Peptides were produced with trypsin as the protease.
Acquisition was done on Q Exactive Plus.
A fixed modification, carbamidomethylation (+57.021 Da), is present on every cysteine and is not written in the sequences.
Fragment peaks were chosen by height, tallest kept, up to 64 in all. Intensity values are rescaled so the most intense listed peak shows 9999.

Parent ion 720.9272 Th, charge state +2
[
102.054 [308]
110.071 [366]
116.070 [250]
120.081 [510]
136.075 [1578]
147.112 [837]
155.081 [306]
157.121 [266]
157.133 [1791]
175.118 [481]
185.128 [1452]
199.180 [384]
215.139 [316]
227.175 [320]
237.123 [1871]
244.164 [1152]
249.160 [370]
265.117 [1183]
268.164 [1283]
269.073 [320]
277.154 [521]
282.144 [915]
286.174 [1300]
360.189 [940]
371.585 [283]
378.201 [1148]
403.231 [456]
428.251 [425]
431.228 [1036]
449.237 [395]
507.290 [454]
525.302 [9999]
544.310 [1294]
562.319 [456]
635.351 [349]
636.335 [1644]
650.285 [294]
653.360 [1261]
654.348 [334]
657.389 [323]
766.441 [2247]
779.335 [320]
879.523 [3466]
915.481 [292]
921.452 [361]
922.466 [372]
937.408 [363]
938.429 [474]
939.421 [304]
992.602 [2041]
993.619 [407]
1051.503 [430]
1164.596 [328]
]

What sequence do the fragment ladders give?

The precursor at m/z 720.9272 with charge 2+ has a neutral mass of 1439.840 Da.

The y ladder begins at 19.018 (water plus a proton) and is read from the C-terminus:
y1 147.112: +128.094 = K
y2 244.164: +97.052 = P
y4 428.251: +184.087 = a gap that fits P + S (order open)
y5 525.302: +97.051 = P
y6 653.360: +128.058 = Q
y7 766.441: +113.081 = L/I
y8 879.523: +113.082 = L/I
y9 992.602: +113.079 = L/I
Whole peptide (MH+) minus the last y ion: 448.25 = an unresolved gap

Beginning at a proton (1.007), read the b ions from the N-terminus:
b2 185.128: +184.121 = a gap that fits A + L/I (order open)
b3 286.174: +101.046 = T
b4 449.237: +163.063 = Y
b5 562.319: +113.082 = L/I

From these steps alone: [184.121]TYLLLQP[184.087]PK. L stands for leucine or isoleucine, which have the same mass.

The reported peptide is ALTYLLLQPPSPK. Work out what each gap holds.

Gap 184.121 -> AL (184.121)
Gap 184.087 -> PS (184.085)
Peptide mass: 1439.839 Da (calculated).

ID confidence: near certain
Ions assigned:
136.075  imm(Y)
147.112  y1
157.133  a2
185.128  b2
199.180  int(LL-28)
215.139  int(LT)
227.175  int(LL)
237.123  int(TY-28)
244.164  y2
249.160  int(YL-28)
265.117  int(TY)
268.164  b3-18
277.154  int(YL)
282.144  int(PPS)
286.174  b3
360.189  int(LTY-18)
378.201  int(LTY)
428.251  y4
431.228  b4-18
449.237  b4
507.290  y5-18
525.302  y5
544.310  b5-18
562.319  b5
635.351  y6-18
636.335  y6-17
653.360  y6
657.389  b6-18
766.441  y7
879.523  y8
992.602  y9